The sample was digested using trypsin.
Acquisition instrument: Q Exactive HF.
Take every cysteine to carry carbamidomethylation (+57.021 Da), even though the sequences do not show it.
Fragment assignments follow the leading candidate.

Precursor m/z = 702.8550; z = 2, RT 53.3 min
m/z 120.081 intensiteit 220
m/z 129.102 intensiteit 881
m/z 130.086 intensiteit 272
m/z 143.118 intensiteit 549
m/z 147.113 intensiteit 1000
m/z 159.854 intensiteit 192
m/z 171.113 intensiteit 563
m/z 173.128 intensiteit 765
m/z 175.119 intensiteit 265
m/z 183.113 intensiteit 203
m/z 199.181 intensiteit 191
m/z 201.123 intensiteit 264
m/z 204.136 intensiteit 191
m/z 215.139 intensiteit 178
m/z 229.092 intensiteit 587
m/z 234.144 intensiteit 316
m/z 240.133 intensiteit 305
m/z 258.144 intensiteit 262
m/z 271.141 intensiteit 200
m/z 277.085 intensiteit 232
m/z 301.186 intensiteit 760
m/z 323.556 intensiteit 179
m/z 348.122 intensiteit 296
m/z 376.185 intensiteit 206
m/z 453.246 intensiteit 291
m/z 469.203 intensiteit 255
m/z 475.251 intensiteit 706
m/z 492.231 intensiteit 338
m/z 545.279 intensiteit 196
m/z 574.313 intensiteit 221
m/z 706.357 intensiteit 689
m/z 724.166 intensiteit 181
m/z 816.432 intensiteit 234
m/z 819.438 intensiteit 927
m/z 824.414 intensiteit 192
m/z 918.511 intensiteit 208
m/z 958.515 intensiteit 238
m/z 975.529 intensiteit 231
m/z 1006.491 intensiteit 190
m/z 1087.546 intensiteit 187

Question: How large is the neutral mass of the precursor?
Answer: Subtract 1.00728 from the m/z and multiply the result by 2: 1403.695 Da.

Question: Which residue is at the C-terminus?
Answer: Lysine, written K.

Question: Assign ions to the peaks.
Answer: y1 (147.11) | y1-18 (129.10) | y4 (475.25) | b2 (171.11) | a2 (143.12) | internal M(ox)EA (348.12) | y1-17 (130.09) | y2-18 (258.14) | y9 (958.52) | y7 (816.43) | y5 (574.31) | y10 (1087.55)

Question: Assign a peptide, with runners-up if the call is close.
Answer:
  AVM(ox)EAAIEVAQEK (99%)

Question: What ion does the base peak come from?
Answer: The peak at m/z 147.113 is y1: the last residue (K), charge 1+.

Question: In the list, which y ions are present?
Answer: y1, y4, y5, y7, y9 and y10.